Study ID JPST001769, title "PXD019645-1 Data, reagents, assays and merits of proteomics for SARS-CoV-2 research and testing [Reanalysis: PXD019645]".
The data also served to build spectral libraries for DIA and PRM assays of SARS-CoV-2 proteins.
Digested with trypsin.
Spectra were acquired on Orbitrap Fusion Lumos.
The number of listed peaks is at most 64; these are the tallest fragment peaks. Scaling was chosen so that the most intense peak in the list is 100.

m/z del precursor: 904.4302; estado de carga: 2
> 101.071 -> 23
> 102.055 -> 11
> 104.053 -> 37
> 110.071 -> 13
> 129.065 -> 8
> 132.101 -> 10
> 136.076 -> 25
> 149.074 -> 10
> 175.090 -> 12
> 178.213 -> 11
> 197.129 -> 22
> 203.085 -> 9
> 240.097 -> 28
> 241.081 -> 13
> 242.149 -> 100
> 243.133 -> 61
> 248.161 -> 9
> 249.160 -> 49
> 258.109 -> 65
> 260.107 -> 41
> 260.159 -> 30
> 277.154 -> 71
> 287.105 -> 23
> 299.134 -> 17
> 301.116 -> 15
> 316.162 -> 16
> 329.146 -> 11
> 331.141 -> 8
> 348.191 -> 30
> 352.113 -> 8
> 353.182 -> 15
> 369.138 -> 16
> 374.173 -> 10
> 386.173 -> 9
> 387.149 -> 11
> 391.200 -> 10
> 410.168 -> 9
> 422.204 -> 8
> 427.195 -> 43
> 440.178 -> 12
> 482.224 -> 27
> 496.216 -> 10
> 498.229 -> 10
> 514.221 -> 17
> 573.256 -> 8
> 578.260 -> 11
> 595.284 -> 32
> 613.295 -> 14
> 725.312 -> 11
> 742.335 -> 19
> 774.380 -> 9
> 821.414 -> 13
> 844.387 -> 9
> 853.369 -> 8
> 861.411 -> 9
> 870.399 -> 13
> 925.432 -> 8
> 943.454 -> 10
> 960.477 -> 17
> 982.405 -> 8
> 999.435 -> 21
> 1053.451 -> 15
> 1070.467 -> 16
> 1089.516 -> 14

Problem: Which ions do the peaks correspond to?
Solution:
m/z 132.101: y1
m/z 260.159: y2
m/z 391.200: y3
m/z 277.154: b2
m/z 348.191: b3
m/z 774.380: b7
m/z 861.411: b8
m/z 960.477: b9
m/z 1089.516: b10
m/z 242.149: y2-H2O
m/z 243.133: y2-NH3
m/z 374.173: y3-NH3
m/z 844.387: b8-NH3
m/z 943.454: b9-NH3
m/z 249.160: a2
m/z 299.134: int. PSN
m/z 329.146: int. QEA
m/z 331.141: int. AMQ
m/z 369.138: int. EQE-H2O
m/z 387.149: int. EQE
m/z 427.195: int. PSNQ
m/z 514.221: int. PSNQS
m/z 613.295: int. PSNQSV
m/z 101.071: immonium Q
m/z 102.055: immonium E
m/z 104.053: immonium M
m/z 136.076: immonium Y

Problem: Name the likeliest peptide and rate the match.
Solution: YLAPSNQSVEQEAMQL [firm, 99%]

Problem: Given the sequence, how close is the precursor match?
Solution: m/z (calc) = 904.4302; error = 0.0 ppm.

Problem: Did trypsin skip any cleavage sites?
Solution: There are none.

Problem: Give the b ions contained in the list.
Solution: b2, b3, b7, b8, b9 and b10.

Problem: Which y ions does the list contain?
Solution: y1, y2 and y3.